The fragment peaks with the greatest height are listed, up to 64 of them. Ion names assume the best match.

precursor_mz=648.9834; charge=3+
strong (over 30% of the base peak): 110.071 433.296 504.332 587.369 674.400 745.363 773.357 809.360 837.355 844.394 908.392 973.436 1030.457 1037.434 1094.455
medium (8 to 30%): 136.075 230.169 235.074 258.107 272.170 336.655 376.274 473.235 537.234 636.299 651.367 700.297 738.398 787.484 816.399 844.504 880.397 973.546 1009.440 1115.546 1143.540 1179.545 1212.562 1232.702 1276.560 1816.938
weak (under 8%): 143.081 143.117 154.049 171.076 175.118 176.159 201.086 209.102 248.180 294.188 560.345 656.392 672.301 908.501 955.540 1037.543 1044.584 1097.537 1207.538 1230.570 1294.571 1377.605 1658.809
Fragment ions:
376.274  y1 +K(tmt)
433.296  y2 +G
504.332  y3 +A
651.367  y4 +M(ox)
738.398  y5 +S
908.501  y7 +GI
1037.543  y8 +E
537.234  b2 +(tmt)-M(ox)C(cam)
700.297  b3 +Y
837.355  b4 +H
908.392  b5 +A
1037.434  b6 +E
1094.455  b7 +G
1207.538  b8 +I
1294.571  b9 +S
587.369  y4-CH4SO
674.400  y5-CH4SO
787.484  y6-CH4SO
844.504  y7-CH4SO
973.546  y8-CH4SO
1044.584  y9-CH4SO
473.235  b2-CH4SO
636.299  b3-CH4SO
773.357  b4-CH4SO
844.394  b5-CH4SO
973.436  b6-CH4SO
1030.457  b7-CH4SO
1143.540  b8-CH4SO
1230.570  b9-CH4SO
1276.560  b9-H2O
1377.605  b10-CH4SO
672.301  a3
809.360  a4
880.397  a5
1009.440  a6
1179.545  a8
201.086  int AE
209.102  int HA
235.074  int SM(ox)
258.107  int AEG
110.071  immonium H
136.075  immonium Y
230.169  whole tag
Top hit: (tmt)-M(ox)C(cam)YHAEGISM(ox)AGK(tmt)
Reliability: very strong, 99%
Precursor mass error: -1.3 ppm; Cleavages seen: 11 of 12; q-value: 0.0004; From protein: Cysteine and glycine-rich protein (muscle Lim 1.2, I2G9D7); Protein's organism: Nematostella vectensis; Precursor neutral mass: 1943.928 Da; Order not shown by the fragments: M1-C2

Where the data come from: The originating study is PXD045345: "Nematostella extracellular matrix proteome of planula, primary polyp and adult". The sample was taken from Nematostella vectensis. The protease used was trypsin. MS used: Q Exactive.